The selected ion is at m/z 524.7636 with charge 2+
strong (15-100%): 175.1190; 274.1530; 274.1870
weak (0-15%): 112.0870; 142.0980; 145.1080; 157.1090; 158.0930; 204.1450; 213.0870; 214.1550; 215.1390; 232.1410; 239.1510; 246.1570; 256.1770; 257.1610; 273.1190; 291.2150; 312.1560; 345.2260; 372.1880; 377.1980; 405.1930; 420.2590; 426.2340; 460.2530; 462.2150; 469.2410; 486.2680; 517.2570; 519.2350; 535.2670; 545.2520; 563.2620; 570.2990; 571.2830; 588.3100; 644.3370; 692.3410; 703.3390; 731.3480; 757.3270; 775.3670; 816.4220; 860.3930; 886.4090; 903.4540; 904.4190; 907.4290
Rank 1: (itraq4)-EMGTPDVR [very strong]
PTMs: an iTRAQ 4-plex tag on the N-terminus; Chemical formula: C40[13C]3H73N12[15N]O15S; Monoisotopic mass: 1047.5141 Da; Error: -1.4 ppm; Source protein: Large ribosomal subunit protein eL31 (Rpl31, P62900); Stretches of unproven order: P5-D6
Peaks accounted for:
- 112.0870: imm(R-NH3)
- 145.1080: tag ion
- 157.1090: y1-H2O
- 158.0930: y1-NH3
- 175.1190: y1
- 213.0870: int PD
- 246.1570: a1
- 256.1770: y2-H2O
- 257.1610: y2-NH3
- 274.1530: b1
- 274.1870: y2
- 312.1560: int PDV
- 372.1880: y3-NH3
- 377.1980: a2
- 405.1930: b2
- 462.2150: b3
- 469.2410: y4-NH3
- 486.2680: y4
- 535.2670: a4
- 545.2520: b4-H2O
- 563.2620: b4
- 644.3370: y6
- 757.3270: b6-H2O

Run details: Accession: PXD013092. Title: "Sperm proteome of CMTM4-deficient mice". Taxonomy: Mus musculus. Sample details: material: sperm; itraq mix: Cmtm4 knockout and wild type. Proteolytic enzyme: trypsin. Recorded on Q Exactive.